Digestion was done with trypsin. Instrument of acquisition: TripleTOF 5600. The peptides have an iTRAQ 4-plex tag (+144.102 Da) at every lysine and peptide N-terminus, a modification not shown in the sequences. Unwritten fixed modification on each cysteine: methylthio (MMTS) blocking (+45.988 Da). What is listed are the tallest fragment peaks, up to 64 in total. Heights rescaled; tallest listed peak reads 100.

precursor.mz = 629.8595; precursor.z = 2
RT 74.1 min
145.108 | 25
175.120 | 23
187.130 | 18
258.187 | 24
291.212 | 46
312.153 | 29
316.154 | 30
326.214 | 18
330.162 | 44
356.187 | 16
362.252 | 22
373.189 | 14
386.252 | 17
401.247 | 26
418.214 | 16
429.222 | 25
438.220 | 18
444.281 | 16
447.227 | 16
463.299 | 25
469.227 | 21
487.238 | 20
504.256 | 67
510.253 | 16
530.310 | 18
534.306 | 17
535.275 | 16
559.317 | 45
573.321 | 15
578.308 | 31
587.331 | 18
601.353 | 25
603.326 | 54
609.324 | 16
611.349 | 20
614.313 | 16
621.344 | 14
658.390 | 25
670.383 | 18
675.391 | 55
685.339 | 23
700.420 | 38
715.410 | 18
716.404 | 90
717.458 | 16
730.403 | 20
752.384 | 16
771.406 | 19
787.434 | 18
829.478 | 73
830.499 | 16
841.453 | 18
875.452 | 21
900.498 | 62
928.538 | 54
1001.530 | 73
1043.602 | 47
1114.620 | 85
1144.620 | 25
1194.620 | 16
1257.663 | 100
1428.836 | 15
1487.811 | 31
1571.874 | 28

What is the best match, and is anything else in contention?
LTAEVAGLGQR
Chance of being right: 99%

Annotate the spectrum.
y1 175.120
y5 530.310
b4 559.317
y6 601.353
precursor-NH3^2+ 621.344
b5 658.390
y7 700.420
y9 900.498
y10 1001.530

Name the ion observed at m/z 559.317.
The peak at m/z 559.317 is b4: the first 4 residues (LTAE), charge 1+.

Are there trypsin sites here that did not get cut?
No missed cleavages.

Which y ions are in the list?
y1, y5, y6, y7, y9 and y10.